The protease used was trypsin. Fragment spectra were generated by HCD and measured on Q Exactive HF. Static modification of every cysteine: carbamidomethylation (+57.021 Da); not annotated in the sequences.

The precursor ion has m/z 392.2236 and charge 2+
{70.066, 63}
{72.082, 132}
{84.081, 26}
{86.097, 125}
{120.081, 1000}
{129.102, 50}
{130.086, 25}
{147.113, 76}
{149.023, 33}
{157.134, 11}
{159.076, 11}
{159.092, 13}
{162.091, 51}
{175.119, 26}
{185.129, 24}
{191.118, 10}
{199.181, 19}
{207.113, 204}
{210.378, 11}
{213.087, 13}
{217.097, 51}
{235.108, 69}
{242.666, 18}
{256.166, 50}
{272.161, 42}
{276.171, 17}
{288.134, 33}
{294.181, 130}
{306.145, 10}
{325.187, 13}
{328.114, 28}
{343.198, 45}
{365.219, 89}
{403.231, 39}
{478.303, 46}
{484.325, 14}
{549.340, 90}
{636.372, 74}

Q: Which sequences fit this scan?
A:
  FSALAFK (0.99)

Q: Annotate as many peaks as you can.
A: [(147.113, "y1"), (294.181, "y2"), (365.219, "y3"), (478.303, "y4"), (549.340, "y5"), (636.372, "y6"), (235.108, "b2"), (306.145, "b3"), (129.102, "y1-H2O"), (130.086, "y1-NH3"), (276.171, "y2-H2O"), (217.097, "b2-H2O"), (288.134, "b3-H2O"), (207.113, "a2"), (157.134, "internal-AL-CO"), (159.076, "internal-SA"), (185.129, "internal-AL"), (256.166, "internal-ALA"), (272.161, "internal-SAL"), (343.198, "internal-SALA"), (84.081, "Imm-K-NH3"), (86.097, "Imm-L/I"), (120.081, "Imm-F")]